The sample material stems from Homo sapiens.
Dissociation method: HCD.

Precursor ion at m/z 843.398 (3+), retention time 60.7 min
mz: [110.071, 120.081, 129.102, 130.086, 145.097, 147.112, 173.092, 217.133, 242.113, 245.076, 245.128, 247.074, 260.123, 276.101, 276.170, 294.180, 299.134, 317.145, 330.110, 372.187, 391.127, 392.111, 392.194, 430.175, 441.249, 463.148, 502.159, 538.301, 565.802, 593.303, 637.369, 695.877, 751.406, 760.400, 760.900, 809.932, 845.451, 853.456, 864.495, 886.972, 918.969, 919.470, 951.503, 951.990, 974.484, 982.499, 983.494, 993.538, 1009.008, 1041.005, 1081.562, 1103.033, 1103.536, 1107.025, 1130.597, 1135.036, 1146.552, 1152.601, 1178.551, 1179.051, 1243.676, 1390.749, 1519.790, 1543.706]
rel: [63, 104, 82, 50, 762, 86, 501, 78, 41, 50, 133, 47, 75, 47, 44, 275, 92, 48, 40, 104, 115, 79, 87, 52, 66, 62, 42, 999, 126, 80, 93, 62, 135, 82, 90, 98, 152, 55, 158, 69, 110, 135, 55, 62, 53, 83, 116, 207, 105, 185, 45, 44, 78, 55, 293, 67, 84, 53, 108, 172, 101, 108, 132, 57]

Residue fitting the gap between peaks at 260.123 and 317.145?
The residue mass of glycine (G) is 57.021, which matches the gap of 57.022.

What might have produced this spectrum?
1) TASGMDEM(+15.99)AVEFLHELNVPFFK [99%]

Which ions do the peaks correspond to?
y(1)+ (147.112), y(2)+ (294.180), y(3)+ (441.249), y(4)+ (538.301), y(5)+ (637.369), y(6)+ (751.406), y(7)+ (864.495), y(8)+ (993.538), y(9)+ (1130.597), y(9)++ (565.802), y(10)+ (1243.676), y(11)+ (1390.749), y(11)++ (695.877), y(12)+ (1519.790), y(12)++ (760.400), y(13)++ (809.932), y(14)++ (845.451), y(15)++ (918.969), y(16)++ (983.494), y(17)++ (1041.005), y(19)++ (1135.036), y(20)++ (1178.551), b(2)+ (173.092), b(3)+ (260.123), b(4)+ (317.145), y(1)-H2O+ (129.102), y(1)-NH3+ (130.086), y(2)-H2O+ (276.170), y(15)-CH4SO++ (886.972), y(16)-H2O++ (974.484), y(17)-CH4SO++ (1009.008), y(19)-CH4SO++ (1103.033), y(20)-CH4SO++ (1146.552), b(3)-H2O+ (242.113), b(4)-H2O+ (299.134), b(5)-H2O+ (430.175), a(2)+ (145.097), internal-PF-CO (217.133), internal-DE (245.076), internal-PF (245.128), internal-MD (247.074), internal-SGM (276.101), internal-SGMD (391.127), internal-DEM(+15.99) (392.111), internal-PFF (392.194), internal-DEM(+15.99)A (463.148), imm(H) (110.071), imm(F) (120.081), y(12)++ 13C (760.900), y(15)++ 13C (919.470), y(19)-CH4SO++ 13C (1103.536), y(20)++ 13C (1179.051)

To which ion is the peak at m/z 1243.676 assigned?
Peak at m/z 1243.676, assigned y(10)+: the last 10 residues (LHELNVPFFK), charge 1+.